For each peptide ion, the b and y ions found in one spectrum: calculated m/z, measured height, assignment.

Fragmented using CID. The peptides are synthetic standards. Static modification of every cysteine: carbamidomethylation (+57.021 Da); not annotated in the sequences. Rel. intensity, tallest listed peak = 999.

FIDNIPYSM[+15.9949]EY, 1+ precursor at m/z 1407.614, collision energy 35
545.191[10] [y4]
603.314[20] [b5]
805.307[999] [y6]
863.430[30] [b7]
918.391[40] [y7]
950.462[30] [b8]
1032.434[20] [y8]
1097.497[50] [b9]
1147.461[20] [y9]
1226.540[100] [b10]

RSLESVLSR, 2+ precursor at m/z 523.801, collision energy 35
175.119[300] [y1]
244.140[70] [b2]
262.151[80] [y2]
281.171[10] [y5++]
336.687[10] [b6++]
357.224[70] [b3]
375.235[100] [y3]
402.235[180] [y7++]
436.745[20] [b8++]
474.303[130] [y4]
486.267[639] [b4]
561.336[849] [y5]
573.299[130] [b5]
672.367[659] [b6]
690.378[170] [y6]
785.452[929] [b7]
803.462[340] [y7]
872.484[719] [b8]
890.494[999] [y8]

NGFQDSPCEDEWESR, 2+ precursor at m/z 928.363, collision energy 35
262.151[30] [y2]
319.140[130] [b3]
391.194[100] [y3]
447.199[60] [b4]
562.226[130] [b5]
577.273[180] [y4]
604.238[30] [y9++]
647.754[20] [y10++]
649.258[160] [b6]
705.267[20] [y11++]
706.315[130] [y5]
746.310[20] [b7]
769.297[100] [y12++]
821.342[160] [y6]
842.831[130] [y13++]
871.342[70] [y14++]
906.341[50] [b8]
950.385[60] [y7]
1035.384[40] [b9]
1110.416[60] [y8]
1150.411[60] [b10]
1207.468[999] [y9]
1279.453[70] [b11]
1294.500[440] [y10]
1409.527[220] [y11]
1465.532[40] [b12]
1537.586[60] [y12]
1594.575[50] [b13]
1681.607[20] [b14]

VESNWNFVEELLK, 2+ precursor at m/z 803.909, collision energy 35
229.118[50] [b2]
260.197[60] [y2]
316.150[50] [b3]
373.281[80] [y3]
430.193[50] [b4]
502.324[210] [y4]
589.316[120] [y9++]
616.273[210] [b5]
631.366[500] [y5]
646.338[50] [y10++]
689.854[480] [y11++]
730.435[689] [y6]
754.375[90] [y12++]
877.503[579] [y7]
976.452[70] [b8]
991.546[999] [y8]
1105.495[50] [b9]
1177.625[410] [y9]
1234.537[50] [b10]
1291.668[140] [y10]
1347.622[60] [b11]
1378.700[539] [y11]
1460.706[90] [b12]

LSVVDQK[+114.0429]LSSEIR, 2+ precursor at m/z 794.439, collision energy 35
288.203[230] [y2]
300.192[50] [b3]
399.260[70] [b4]
417.246[130] [y3]
442.745[10] [b7++]
473.769[10] [y7++]
504.278[420] [y4]
514.287[100] [b5]
537.799[60] [y8++]
586.320[30] [b10++]
591.310[999] [y5]
595.312[110] [y9++]
642.346[70] [b6]
644.846[390] [y10++]
694.381[350] [y11++]
704.394[759] [y6]
737.897[420] [y12++]
884.484[250] [b7]
946.532[430] [y7]
997.568[330] [b8]
1074.590[450] [y8]
1084.600[190] [b9]
1171.632[110] [b10]
1189.617[769] [y9]
1288.686[160] [y10]
1300.674[120] [b11]
1387.754[20] [y11]
1413.758[150] [b12]

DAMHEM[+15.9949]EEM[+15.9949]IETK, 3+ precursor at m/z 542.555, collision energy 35
187.071[70] [b2]
248.160[90] [y2]
319.165[30] [y5++]
366.128[60] [b6++]
377.203[80] [y3]
383.686[40] [y6++]
430.649[130] [b7++]
448.207[30] [y7++]
455.171[30] [b4]
490.287[180] [y4]
495.171[300] [b8++]
521.725[470] [y8++]
568.688[180] [b9++]
584.213[20] [b5]
586.247[20] [y9++]
625.230[90] [b10++]
637.323[340] [y5]
654.776[110] [y10++]
689.752[100] [b11++]
720.296[999] [y11++]
731.249[120] [b6]
740.275[120] [b12++]
755.815[20] [y12++]
766.365[90] [y6]
860.291[60] [b7]
895.408[70] [y7]
989.334[30] [b8]
1136.369[20] [b9]